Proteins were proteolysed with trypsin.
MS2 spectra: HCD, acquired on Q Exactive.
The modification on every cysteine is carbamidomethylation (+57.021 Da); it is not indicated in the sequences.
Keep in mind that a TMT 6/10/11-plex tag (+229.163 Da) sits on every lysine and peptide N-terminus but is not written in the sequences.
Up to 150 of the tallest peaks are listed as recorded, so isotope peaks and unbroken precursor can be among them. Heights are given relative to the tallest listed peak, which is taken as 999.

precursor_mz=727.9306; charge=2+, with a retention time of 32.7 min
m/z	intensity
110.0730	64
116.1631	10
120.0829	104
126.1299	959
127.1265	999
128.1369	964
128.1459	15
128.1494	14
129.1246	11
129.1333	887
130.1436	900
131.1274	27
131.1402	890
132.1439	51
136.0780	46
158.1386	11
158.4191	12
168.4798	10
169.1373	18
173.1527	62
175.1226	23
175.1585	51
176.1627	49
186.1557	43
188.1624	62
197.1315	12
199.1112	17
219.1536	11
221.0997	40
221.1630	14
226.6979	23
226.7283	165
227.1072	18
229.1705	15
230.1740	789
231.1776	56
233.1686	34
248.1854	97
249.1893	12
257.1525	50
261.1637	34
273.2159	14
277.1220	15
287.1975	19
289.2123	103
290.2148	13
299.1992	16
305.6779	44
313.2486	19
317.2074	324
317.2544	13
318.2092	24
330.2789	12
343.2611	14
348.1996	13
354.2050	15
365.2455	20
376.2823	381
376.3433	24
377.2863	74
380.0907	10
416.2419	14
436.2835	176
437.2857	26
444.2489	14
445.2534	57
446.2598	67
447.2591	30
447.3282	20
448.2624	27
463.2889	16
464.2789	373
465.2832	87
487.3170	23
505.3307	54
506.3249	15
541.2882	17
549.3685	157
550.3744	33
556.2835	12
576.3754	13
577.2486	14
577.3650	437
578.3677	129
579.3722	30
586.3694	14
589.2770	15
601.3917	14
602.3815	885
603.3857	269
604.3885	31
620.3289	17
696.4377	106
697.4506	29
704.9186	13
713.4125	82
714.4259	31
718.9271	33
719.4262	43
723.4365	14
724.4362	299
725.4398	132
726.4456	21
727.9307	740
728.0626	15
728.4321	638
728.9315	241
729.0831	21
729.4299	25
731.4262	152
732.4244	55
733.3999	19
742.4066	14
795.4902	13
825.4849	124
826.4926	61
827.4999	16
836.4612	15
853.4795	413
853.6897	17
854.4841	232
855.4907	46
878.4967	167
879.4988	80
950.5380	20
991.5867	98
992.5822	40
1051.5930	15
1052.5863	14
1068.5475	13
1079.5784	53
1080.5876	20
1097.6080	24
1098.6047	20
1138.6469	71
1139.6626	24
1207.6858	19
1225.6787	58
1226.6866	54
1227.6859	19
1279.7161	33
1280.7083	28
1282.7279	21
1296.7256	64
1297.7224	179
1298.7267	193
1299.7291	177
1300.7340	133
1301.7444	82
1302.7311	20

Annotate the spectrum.
y(1) = 376.2823 | y(2) = 505.3307 | y(3) = 602.3815 | y(4) = 731.4262 | y(5) = 878.4967 | y(6) = 991.5867 | y(7) = 1138.6469 | b(1) = 317.2074 | b(2) = 464.2789 | b(3) = 577.3650 | b(4) = 724.4362 | b(5) = 853.4795 | b(6) = 950.5380 | b(7) = 1079.5784 | y(2)-H2O = 487.3170 | y(4)-H2O = 713.4125 | a(1) = 289.2123 | a(2) = 436.2835 | a(3) = 549.3685 | a(4) = 696.4377 | a(5) = 825.4849 | a(7) = 1051.5930 | p-H2O(2+) = 718.9271 | p(2+) = 727.9307 | internal EP-CO = 199.1112 | internal EP = 227.1072 | internal FL-CO = 233.1686 | internal FL = 261.1637 | internal FE = 277.1220 | Imm-F = 120.0829 | tag ion = 230.1740 | tag reporter = 126.1299 | tag reporter = 127.1265 | tag reporter = 128.1369 | tag reporter = 129.1246 | tag reporter = 129.1333 | tag reporter = 130.1436 | tag reporter = 131.1402 | tag reporter M+1 = 132.1439 | tag ion M+1 = 231.1776 | a(1) M+1 = 290.2148 | b(1) M+1 = 318.2092 | y(1) M+1 = 377.2863 | a(2) M+1 = 437.2857 | b(2) M+1 = 465.2832 | a(3) M+1 = 550.3744 | b(3) M+1 = 578.3677 | b(3) M+2 = 579.3722 | y(3) M+1 = 603.3857 | y(3) M+2 = 604.3885 | a(4) M+1 = 697.4506 | y(4)-H2O M+1 = 714.4259 | p-H2O(2+) M+1 = 719.4262 | b(4) M+1 = 725.4398 | b(4) M+2 = 726.4456 | p(2+) M+1 = 728.4321 | p(2+) M+2 = 728.9315 | p(2+) M+3 = 729.4299 | y(4) M+1 = 732.4244 | a(5) M+1 = 826.4926 | a(5) M+2 = 827.4999 | b(5) M+1 = 854.4841 | b(5) M+2 = 855.4907 | y(5) M+1 = 879.4988 | y(6) M+1 = 992.5822 | a(7) M+1 = 1052.5863 | b(7) M+1 = 1080.5876 | y(7) M+1 = 1139.6626

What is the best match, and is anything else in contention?
SFLFEPEK 99%